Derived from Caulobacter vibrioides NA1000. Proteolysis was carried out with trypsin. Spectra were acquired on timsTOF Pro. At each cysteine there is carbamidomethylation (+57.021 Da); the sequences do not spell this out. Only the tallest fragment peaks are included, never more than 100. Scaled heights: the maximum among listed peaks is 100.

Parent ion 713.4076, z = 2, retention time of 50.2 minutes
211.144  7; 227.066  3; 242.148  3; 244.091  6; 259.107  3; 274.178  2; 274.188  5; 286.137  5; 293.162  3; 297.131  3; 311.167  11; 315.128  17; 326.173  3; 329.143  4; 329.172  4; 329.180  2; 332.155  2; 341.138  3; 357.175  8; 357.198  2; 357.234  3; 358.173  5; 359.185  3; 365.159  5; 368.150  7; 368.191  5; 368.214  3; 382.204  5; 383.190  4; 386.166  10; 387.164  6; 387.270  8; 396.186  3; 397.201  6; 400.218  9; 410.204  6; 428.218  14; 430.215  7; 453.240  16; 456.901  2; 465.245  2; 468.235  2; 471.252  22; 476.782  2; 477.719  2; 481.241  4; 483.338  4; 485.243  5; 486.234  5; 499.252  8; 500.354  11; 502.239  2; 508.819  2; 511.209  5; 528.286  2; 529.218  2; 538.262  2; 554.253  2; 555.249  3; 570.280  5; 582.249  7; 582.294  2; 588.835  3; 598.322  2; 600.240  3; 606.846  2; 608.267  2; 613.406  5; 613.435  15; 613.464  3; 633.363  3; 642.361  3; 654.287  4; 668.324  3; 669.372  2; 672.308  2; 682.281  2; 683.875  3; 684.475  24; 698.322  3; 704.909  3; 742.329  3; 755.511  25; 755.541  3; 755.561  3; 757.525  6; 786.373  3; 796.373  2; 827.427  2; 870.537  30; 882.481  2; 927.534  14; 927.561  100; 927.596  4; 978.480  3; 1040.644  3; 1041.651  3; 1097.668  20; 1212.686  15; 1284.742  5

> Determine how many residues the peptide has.
A total of 15 residues.

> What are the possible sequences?
AAADGLGDAALLIVR - 99%

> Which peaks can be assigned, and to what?
927.561: y9+
870.537: y8+
755.511: y7+
684.475: y6+
471.252: a6+
1097.668: y11+
315.128: int(AADG)
613.435: y5+
1212.686: y12+
500.354: y4+
386.166: b5+
499.252: b6+
357.175: int(ADGL)
387.270: y3+
368.150: b5-H2O+
244.091: int(ADG)
274.188: y2+
286.137: int(DGL)
358.173: a5+
329.143: b4+
481.241: b6-H2O+
1041.651: y10+ isotope
742.329: b9+
1040.644: y10+
633.363: y13-H2O++
642.361: y13++
606.846: y12++
669.372: y14-NH3++
538.262: b7-H2O+

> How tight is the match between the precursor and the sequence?
Expected m/z 713.4066; deviation +1.3 ppm.

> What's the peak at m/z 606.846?
The identity of the m/z 606.846 peak is y12++: the last 12 residues (DGLGDAALLIVR), charge 2+.

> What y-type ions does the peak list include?
y2, y3, y4, y5, y6, y7, y8, y9, y10, y11, y12 and y13.

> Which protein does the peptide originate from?
Glutathione S-transferase (CCNA_00146, A0A0H3C3W1), residues 95 to 109.